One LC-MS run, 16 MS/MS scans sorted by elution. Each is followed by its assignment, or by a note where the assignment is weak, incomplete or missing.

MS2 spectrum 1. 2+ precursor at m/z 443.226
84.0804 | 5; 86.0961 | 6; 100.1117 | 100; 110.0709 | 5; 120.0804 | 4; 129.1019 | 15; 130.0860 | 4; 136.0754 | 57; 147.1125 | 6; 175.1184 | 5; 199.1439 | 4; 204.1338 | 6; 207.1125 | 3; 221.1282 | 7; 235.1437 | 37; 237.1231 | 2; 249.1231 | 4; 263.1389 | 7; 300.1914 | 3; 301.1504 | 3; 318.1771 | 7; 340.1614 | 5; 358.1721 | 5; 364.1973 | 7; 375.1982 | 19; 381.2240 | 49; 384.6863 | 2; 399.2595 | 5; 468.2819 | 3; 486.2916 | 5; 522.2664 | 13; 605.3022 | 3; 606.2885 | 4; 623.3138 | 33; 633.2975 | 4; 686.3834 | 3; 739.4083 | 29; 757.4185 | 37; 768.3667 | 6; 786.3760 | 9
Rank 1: VYTFGNGK (confidence 0.99)
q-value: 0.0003
Marked peaks: 147.1125 y(1), 204.1338 y(2), 318.1771 y(3), 375.1982 y(4), 522.2664 y(5), 623.3138 y(6), 786.3760 y(7), 263.1389 b(2), 129.1019 y(1)-18, 130.0860 y(1)-17, 301.1504 y(3)-17, 358.1721 y(4)-17, 605.3022 y(6)-18, 606.2885 y(6)-17, 768.3667 y(7)-18, 384.6863 y(7)-18^2, 235.1437 a(2), 221.1282 internal TF-28, 249.1231 internal TF, 84.0804 Imm-K-17, 120.0804 Imm-F, 136.0754 Imm-Y

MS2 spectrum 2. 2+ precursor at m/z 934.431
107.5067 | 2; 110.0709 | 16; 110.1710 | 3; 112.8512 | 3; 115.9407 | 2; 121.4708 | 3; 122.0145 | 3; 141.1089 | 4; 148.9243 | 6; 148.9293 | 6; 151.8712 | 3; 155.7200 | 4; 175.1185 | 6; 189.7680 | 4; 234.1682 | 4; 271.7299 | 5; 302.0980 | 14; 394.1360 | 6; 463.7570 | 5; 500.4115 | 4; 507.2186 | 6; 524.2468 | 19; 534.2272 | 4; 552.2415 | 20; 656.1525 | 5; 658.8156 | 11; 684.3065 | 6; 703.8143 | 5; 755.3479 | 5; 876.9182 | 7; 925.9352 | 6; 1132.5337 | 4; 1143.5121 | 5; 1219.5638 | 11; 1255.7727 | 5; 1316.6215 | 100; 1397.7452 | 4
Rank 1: DGELHPSTYLAHEAGDR (confidence 0.50); else DGELHPSTYIAHEAGDR (confidence 0.50)
Marked peaks (best match): 175.1185 y(1), 684.3065 y(6), 755.3479 y(7), 1132.5337 y(10), 1219.5638 y(11), 1316.6215 y(12), 658.8156 y(12)^2, 876.9182 y(16)^2, 302.0980 b(3), 552.2415 b(5), 534.2272 b(5)-18, 524.2468 a(5), 110.0709 Imm-H

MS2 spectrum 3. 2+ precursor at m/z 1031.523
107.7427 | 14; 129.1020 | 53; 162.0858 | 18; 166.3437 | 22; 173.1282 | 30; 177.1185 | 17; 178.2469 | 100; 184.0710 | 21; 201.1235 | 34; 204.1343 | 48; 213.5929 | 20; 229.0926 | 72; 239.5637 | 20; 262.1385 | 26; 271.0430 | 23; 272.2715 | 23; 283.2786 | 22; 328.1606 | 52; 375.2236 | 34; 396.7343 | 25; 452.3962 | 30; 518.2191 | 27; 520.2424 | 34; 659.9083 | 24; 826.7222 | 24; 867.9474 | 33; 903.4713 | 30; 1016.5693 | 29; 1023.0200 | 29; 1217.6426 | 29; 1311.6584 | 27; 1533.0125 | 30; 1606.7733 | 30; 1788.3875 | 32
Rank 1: NNVKENFAELGIDGSVIDK (confidence 0.90)
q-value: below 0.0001
Marked peaks: 262.1385 y(2), 375.2236 y(3), 903.4713 y(9), 1016.5693 y(10), 1606.7733 y(15), 867.9474 y(16)^2, 229.0926 b(2), 328.1606 b(3), 129.1020 y(1)-18, 1311.6584 b(12)-18, 1023.0200 precursor-17^2

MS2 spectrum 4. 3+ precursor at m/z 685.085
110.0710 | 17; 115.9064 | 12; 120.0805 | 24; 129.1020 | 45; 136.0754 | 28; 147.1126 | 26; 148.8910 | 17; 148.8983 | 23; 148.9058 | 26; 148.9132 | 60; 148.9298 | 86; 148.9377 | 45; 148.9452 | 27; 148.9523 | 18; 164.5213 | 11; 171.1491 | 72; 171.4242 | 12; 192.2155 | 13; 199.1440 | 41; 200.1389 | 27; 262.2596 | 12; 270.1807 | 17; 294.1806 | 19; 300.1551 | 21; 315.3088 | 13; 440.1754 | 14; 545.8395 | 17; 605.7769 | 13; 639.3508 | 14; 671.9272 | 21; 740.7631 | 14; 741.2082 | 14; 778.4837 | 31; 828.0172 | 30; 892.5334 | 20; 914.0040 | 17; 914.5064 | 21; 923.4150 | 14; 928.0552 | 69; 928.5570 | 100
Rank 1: VVAEVVNPLVKGDKVIVFK (confidence 0.90)
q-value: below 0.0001
Marked peaks: 147.1126 y(1), 294.1806 y(2), 671.9272 y(12)^2, 778.4837 y(14)^2, 828.0172 y(15)^2, 892.5334 y(16)^2, 928.0552 y(17)^2, 199.1440 b(2), 270.1807 b(3), 129.1020 y(1)-18, 171.1491 a(2), 300.1551 internal VAE, 120.0805 Imm-F, 928.5570 y(17)^2 iso1

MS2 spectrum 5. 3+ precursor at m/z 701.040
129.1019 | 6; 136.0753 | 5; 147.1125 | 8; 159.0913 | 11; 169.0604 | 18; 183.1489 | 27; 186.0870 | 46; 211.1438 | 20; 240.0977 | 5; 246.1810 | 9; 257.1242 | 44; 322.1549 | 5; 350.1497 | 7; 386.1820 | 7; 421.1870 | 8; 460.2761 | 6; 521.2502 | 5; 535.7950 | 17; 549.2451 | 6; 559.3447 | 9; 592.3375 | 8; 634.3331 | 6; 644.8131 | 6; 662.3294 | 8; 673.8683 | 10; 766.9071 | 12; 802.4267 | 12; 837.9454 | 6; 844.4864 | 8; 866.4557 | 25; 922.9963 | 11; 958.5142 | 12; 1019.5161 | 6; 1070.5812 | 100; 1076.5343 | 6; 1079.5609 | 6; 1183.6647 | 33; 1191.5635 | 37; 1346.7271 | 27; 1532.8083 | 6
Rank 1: GQALGAAWYLPEERPITTK (confidence 0.99)
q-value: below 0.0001
Marked peaks: 147.1125 y(1), 559.3447 y(5), 844.4864 y(7), 1070.5812 y(9), 535.7950 y(9)^2, 1183.6647 y(10), 592.3375 y(10)^2, 1346.7271 y(11), 673.8683 y(11)^2, 1532.8083 y(12), 766.9071 y(12)^2, 802.4267 y(13)^2, 837.9454 y(14)^2, 866.4557 y(15)^2, 922.9963 y(16)^2, 958.5142 y(17)^2, 186.0870 b(2), 257.1242 b(3), 129.1019 y(1)-18, 169.0604 b(2)-17, 240.0977 b(3)-17, 183.1489 internal LP-28, 211.1438 internal LP, 322.1549 internal WY-28, 350.1497 internal WY, 386.1820 internal GAAW, 421.1870 internal AWY, 136.0753 Imm-Y, 159.0913 Imm-W

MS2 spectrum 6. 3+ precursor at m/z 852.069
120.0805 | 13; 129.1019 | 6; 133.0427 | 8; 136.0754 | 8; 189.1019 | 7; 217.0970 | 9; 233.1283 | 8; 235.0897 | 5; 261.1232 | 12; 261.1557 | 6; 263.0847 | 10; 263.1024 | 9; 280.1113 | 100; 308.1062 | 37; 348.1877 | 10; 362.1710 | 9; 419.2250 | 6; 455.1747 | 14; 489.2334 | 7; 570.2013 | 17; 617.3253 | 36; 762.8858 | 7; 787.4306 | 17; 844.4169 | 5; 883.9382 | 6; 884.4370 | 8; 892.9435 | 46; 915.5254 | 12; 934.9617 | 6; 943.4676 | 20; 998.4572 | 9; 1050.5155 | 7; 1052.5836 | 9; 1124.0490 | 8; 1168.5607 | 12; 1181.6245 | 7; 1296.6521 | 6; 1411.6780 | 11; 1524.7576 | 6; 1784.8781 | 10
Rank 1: C[Carbamidomethyl]FFDVTPYIDDEHKGLPTASNK (confidence 0.99)
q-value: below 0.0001
Marked peaks: 261.1557 y(2), 348.1877 y(3), 419.2250 y(4), 617.3253 y(6), 787.4306 y(8), 915.5254 y(9), 1052.5836 y(10), 1181.6245 y(11), 1296.6521 y(12), 1411.6780 y(13), 1524.7576 y(14), 762.8858 y(14)^2, 844.4169 y(15)^2, 1784.8781 y(16), 892.9435 y(16)^2, 943.4676 y(17)^2, 1050.5155 y(19)^2, 1124.0490 y(20)^2, 308.1062 b(2), 455.1747 b(3), 570.2013 b(4), 129.1019 y(1)-18, 883.9382 y(16)-18^2, 884.4370 y(16)-17^2, 934.9617 y(17)-17^2, 133.0427 a(1), 280.1113 a(2), 233.1283 internal PY-28, 261.1232 internal PY, 263.1024 internal FD, 362.1710 internal FDV, 489.2334 internal PYID, 120.0805 Imm-F, 136.0754 Imm-Y

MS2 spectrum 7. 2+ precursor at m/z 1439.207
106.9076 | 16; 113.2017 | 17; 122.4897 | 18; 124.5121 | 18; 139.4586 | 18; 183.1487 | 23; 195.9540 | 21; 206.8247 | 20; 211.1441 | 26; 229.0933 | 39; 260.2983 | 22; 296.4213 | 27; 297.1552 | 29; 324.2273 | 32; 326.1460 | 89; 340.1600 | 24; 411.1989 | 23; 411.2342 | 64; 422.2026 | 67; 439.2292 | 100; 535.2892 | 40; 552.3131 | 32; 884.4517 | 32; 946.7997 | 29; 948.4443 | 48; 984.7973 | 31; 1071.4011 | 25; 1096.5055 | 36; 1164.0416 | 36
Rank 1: NNPLLPQNAADTELYKFPEGTNVM[Oxidation]GK (confidence 0.60); else none of these (confidence 0.40)
Marked peaks: 948.4443 y(9), 229.0933 b(2), 326.1460 b(3), 439.2292 b(4), 552.3131 b(5), 884.4517 y(9)-64, 422.2026 b(4)-17, 535.2892 b(5)-17, 411.2342 a(4), 183.1487 internal PL-28, 211.1441 internal PL, 324.2273 internal PLL, 340.1600 internal PQN, 411.1989 internal PQNA

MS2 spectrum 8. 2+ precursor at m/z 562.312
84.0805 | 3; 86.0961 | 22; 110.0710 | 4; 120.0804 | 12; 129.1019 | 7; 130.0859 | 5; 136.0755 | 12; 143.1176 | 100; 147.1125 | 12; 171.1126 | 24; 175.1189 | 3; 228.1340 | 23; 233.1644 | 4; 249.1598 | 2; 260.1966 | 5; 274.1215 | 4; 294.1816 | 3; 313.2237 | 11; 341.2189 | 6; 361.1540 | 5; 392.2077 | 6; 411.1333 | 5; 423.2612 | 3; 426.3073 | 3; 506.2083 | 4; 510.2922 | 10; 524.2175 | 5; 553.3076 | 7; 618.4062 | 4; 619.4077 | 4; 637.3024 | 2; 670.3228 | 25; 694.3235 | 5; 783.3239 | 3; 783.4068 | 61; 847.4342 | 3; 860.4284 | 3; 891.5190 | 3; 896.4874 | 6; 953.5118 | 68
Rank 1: GIGILC[Carbamidomethyl]SYIK (confidence 0.99)
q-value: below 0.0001
Marked peaks: 147.1125 y(1), 260.1966 y(2), 423.2612 y(3), 510.2922 y(4), 670.3228 y(5), 783.4068 y(6), 392.2077 y(6)^2, 896.4874 y(7), 953.5118 y(8), 171.1126 b(2), 228.1340 b(3), 341.2189 b(4), 129.1019 y(1)-18, 130.0859 y(1)-17, 143.1176 a(2), 313.2237 a(4), 553.3076 precursor-18^2, 274.1215 internal LC[Carbamidomethyl], 361.1540 internal LC[Carbamidomethyl]S, 411.1333 internal C[Carbamidomethyl]SY, 524.2175 internal LC[Carbamidomethyl]SY, 84.0805 Imm-K-17, 86.0961 Imm-L/I, 136.0755 Imm-Y

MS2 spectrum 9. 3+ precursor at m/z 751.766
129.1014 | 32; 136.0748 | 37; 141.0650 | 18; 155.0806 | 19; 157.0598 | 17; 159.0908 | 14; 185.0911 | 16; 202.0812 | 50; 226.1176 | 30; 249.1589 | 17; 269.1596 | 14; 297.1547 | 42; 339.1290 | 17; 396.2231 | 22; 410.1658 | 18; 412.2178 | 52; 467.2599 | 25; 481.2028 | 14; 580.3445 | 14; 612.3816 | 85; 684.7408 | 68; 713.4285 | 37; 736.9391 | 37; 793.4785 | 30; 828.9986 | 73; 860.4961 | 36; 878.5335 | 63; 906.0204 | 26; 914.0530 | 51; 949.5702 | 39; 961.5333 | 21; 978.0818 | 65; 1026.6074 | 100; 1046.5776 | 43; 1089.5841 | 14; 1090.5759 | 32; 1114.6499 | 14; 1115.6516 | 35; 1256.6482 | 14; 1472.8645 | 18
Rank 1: SNPGAAVAIGKWFTPGLGLRIK (confidence 0.90)
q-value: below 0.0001
Marked peaks: 1472.8645 y(13), 736.9391 y(13)^2, 793.4785 y(14)^2, 828.9986 y(15)^2, 878.5335 y(16)^2, 914.0530 y(17)^2, 949.5702 y(18)^2, 978.0818 y(19)^2, 1026.6074 y(20)^2, 684.7408 y(20)^3, 202.0812 b(2), 129.1014 y(1)-18, 339.1290 b(4)-17, 410.1658 b(5)-17, 481.2028 b(6)-17, 155.0806 internal PG, 226.1176 internal PGA, 297.1547 internal PGAA, 396.2231 internal PGAAV, 467.2599 internal PGAAVA, 159.0908 Imm-W

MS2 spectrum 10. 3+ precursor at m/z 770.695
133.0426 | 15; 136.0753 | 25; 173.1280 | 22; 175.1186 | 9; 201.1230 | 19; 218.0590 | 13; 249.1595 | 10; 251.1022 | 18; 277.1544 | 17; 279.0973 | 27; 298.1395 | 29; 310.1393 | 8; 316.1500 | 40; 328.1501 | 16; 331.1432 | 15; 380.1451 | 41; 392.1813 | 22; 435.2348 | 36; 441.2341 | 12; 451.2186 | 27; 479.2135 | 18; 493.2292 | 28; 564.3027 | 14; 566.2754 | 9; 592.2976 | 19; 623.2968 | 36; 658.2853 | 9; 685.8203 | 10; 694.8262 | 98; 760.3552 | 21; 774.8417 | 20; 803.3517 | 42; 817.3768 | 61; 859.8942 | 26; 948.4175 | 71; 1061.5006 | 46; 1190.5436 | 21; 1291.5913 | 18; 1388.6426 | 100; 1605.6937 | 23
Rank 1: VTDYLIGC[Carbamidomethyl]PTEIMGHGMPYR (confidence 0.99)
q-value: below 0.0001
Marked peaks: 175.1186 y(1), 435.2348 y(3), 566.2754 y(4), 623.2968 y(5), 760.3552 y(6), 817.3768 y(7), 948.4175 y(8), 1061.5006 y(9), 1190.5436 y(10), 1291.5913 y(11), 1388.6426 y(12), 694.8262 y(12)^2, 774.8417 y(13)^2, 1605.6937 y(14), 803.3517 y(14)^2, 859.8942 y(15)^2, 201.1230 b(2), 316.1500 b(3), 479.2135 b(4), 592.2976 b(5), 685.8203 y(12)-18^2, 298.1395 b(3)-18, 173.1280 a(2), 451.2186 a(4), 564.3027 a(5), 218.0590 internal GC[Carbamidomethyl], 249.1595 internal YL-28, 251.1022 internal DY-28, 277.1544 internal YL, 279.0973 internal DY, 310.1393 internal PTE-18, 328.1501 internal PTE, 331.1432 internal IGC[Carbamidomethyl], 380.1451 internal TDY, 392.1813 internal DYL, 441.2341 internal PTEI, 493.2292 internal TDYL, 133.0426 Imm-C(cam), 136.0753 Imm-Y

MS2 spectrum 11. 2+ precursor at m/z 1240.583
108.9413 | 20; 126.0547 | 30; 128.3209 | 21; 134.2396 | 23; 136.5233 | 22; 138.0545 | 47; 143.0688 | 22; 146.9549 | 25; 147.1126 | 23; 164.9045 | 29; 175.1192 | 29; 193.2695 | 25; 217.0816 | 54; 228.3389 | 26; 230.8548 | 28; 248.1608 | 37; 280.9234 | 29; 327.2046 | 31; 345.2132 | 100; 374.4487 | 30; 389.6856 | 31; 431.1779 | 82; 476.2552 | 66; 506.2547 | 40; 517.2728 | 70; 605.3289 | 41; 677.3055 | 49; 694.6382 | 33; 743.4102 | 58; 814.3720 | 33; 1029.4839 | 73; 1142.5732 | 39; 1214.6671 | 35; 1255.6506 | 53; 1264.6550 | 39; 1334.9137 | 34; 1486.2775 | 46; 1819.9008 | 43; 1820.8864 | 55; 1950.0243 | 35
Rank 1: DTVDMVNNFDDTLKEPAVMPTK (confidence 0.90)
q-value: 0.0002
Marked peaks: 147.1126 y(1), 248.1608 y(2), 345.2132 y(3), 476.2552 y(4), 743.4102 y(7), 1819.9008 y(16), 217.0816 b(2), 431.1779 b(4), 327.2046 y(3)-18

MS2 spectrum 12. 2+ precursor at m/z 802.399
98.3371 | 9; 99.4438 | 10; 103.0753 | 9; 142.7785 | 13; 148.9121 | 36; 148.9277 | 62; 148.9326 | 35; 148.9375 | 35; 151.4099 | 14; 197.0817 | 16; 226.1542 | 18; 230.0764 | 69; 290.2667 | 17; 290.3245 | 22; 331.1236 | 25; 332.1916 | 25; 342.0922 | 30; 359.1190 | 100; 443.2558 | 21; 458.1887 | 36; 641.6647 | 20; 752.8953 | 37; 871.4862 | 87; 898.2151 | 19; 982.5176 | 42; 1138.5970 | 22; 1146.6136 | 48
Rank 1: DNEVFQPTDLINAK (confidence 0.90)
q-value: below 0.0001
Marked peaks: 332.1916 y(3), 871.4862 y(8), 1146.6136 y(10), 230.0764 b(2), 359.1190 b(3), 458.1887 b(4), 982.5176 y(9)-17, 342.0922 b(3)-17, 331.1236 a(3)

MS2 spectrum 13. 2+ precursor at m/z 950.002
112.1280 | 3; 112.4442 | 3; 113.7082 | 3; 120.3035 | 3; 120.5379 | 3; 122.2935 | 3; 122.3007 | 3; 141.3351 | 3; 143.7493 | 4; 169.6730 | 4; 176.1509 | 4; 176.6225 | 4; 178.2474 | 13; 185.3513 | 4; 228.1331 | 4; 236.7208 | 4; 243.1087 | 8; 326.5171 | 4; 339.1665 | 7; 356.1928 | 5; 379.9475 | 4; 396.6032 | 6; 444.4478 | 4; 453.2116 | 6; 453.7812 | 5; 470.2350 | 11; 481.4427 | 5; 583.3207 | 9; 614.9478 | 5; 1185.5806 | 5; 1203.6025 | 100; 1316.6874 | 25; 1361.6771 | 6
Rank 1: LNQNLLPVEVETTLC[Carbamidomethyl]R (confidence 0.90)
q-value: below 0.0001
Marked peaks: 1203.6025 y(10), 1316.6874 y(11), 228.1331 b(2), 356.1928 b(3), 470.2350 b(4), 583.3207 b(5), 339.1665 b(3)-17, 453.2116 b(4)-17, 243.1087 internal NQ

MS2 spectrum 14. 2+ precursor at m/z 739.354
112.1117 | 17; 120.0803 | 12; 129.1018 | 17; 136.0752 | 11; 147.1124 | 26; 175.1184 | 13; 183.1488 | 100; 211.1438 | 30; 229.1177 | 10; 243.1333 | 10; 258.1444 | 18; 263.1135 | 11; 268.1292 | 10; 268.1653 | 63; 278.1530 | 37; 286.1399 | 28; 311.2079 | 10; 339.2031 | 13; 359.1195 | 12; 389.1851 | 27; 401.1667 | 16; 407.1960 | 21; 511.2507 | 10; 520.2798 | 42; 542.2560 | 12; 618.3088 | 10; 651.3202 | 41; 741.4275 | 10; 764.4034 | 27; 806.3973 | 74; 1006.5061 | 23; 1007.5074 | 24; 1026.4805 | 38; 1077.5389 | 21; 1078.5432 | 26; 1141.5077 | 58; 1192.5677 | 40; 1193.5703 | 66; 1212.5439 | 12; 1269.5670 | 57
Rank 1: DGIDANQLMLEMK (confidence 0.99)
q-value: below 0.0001
Marked peaks: 147.1124 y(1), 278.1530 y(2), 407.1960 y(3), 520.2798 y(4), 651.3202 y(5), 764.4034 y(6), 1006.5061 y(8), 1077.5389 y(9), 1192.5677 y(10), 286.1399 b(3), 401.1667 b(4), 129.1018 y(1)-18, 389.1851 y(3)-18, 268.1292 b(3)-18, 258.1444 a(3), 1007.5074 y(8) iso1, 1078.5432 y(9) iso1

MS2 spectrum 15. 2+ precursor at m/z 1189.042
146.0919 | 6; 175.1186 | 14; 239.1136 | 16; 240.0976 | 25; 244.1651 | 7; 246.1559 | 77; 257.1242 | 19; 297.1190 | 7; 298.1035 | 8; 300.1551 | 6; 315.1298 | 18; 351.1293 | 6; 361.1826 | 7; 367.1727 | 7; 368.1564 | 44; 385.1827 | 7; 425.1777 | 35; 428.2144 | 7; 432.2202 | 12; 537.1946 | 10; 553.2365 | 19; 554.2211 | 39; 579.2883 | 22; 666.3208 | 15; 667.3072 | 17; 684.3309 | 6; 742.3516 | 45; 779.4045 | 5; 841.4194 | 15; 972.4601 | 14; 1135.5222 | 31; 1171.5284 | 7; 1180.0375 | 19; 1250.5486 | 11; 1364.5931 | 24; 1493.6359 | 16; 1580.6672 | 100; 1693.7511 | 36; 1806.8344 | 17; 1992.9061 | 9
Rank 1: QQQGELISENDYMVYFADAR (confidence 0.99)
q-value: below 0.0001
Marked peaks: 175.1186 y(1), 246.1559 y(2), 361.1826 y(3), 432.2202 y(4), 579.2883 y(5), 742.3516 y(6), 841.4194 y(7), 972.4601 y(8), 1135.5222 y(9), 1250.5486 y(10), 1364.5931 y(11), 1493.6359 y(12), 1580.6672 y(13), 1693.7511 y(14), 1806.8344 y(15), 1992.9061 y(17), 257.1242 b(2), 385.1827 b(3), 684.3309 b(6), 239.1136 b(2)-18, 240.0976 b(2)-17, 367.1727 b(3)-18, 368.1564 b(3)-17, 425.1777 b(4)-17, 553.2365 b(5)-18, 554.2211 b(5)-17, 666.3208 b(6)-18, 667.3072 b(6)-17, 779.4045 b(7)-18, 1180.0375 precursor-18^2, 297.1190 internal QGE-18, 300.1551 internal GEL, 315.1298 internal QGE, 428.2144 internal QGEL

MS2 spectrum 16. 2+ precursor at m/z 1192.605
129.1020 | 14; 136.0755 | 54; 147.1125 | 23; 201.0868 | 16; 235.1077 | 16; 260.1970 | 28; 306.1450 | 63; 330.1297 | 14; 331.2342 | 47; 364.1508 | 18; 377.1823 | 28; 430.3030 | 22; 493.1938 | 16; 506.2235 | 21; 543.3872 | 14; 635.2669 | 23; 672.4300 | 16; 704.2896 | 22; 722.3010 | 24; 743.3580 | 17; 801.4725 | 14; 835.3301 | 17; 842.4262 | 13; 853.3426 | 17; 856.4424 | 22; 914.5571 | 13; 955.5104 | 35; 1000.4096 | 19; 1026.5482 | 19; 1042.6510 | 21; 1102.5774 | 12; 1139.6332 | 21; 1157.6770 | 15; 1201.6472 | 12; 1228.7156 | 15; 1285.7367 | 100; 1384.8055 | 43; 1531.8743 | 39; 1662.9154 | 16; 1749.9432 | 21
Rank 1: AAYAEESMFVGADKLEELVALK (confidence 0.99)
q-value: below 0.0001
Marked peaks: 147.1125 y(1), 260.1970 y(2), 331.2342 y(3), 430.3030 y(4), 543.3872 y(5), 672.4300 y(6), 801.4725 y(7), 914.5571 y(8), 1042.6510 y(9), 1157.6770 y(10), 1228.7156 y(11), 1285.7367 y(12), 1384.8055 y(13), 1531.8743 y(14), 1662.9154 y(15), 1749.9432 y(16), 306.1450 b(3), 377.1823 b(4), 506.2235 b(5), 635.2669 b(6), 722.3010 b(7), 853.3426 b(8), 1000.4096 b(9), 129.1020 y(1)-18, 704.2896 b(7)-18, 835.3301 b(8)-18, 201.0868 internal AE, 235.1077 internal AY, 330.1297 internal AEE, 364.1508 internal YAE, 493.1938 internal YAEE, 136.0755 Imm-Y

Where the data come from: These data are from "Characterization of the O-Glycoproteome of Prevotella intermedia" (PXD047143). The biological material was derived from Prevotella intermedia ATCC 25611 = DSM 20706. Experimental condition: strain: ATCC 25611. For digestion, trypsin was used. What were the spectra measured on? Orbitrap Fusion Lumos.